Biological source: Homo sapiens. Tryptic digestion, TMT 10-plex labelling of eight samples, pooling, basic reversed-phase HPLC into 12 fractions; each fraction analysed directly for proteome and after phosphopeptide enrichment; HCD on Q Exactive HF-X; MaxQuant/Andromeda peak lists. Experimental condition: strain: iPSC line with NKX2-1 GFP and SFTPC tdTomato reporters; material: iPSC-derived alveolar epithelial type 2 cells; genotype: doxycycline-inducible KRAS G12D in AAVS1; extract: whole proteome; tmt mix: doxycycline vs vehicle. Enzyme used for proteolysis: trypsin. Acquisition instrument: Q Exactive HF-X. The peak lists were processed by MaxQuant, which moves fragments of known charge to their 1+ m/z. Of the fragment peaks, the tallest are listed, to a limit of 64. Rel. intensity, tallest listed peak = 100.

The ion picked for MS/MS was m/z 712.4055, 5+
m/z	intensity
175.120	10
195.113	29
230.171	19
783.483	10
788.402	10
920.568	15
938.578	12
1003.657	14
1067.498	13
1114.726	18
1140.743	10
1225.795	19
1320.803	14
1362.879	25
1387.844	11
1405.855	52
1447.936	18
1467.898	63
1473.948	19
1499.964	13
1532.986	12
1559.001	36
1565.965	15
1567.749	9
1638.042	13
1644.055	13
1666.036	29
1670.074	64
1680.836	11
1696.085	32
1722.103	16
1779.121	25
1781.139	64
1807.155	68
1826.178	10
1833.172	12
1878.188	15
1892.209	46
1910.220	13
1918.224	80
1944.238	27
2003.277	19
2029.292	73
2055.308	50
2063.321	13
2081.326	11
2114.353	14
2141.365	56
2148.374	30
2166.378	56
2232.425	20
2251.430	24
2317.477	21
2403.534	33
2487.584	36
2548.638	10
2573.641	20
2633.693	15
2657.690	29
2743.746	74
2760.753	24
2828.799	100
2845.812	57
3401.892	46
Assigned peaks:
  175.120 y1
  1067.498 y10
  1567.749 y14
  1680.836 y15
  1467.898 b7
  1666.036 b9
  1779.121 b10
  1878.188 b11
  1638.042 a9
  230.171 tag ion
Proposed sequence: [TMT6plex]-GFFK[TMT6plex]K[TMT6plex]GDVVIVLTGWRPGSGFTNTMR (confidence 0.90)
Modified residues: a TMT 6/10/11-plex tag on the N-terminus, a TMT 6/10/11-plex tag on K4 and a TMT 6/10/11-plex tag on K5
Formula: C156[13C]12H264N39[15N]3O40S
Calculated mass: 3556.9949 Da
Cleavages seen: 7 of 25
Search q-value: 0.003
Protein match: Pyruvate kinase PKM (PKM, P14618)
Species: Homo sapiens
Neutral mass: 3556.991 Da
Residues the ladder does not order: G1-D7, T13-R16, P17-M25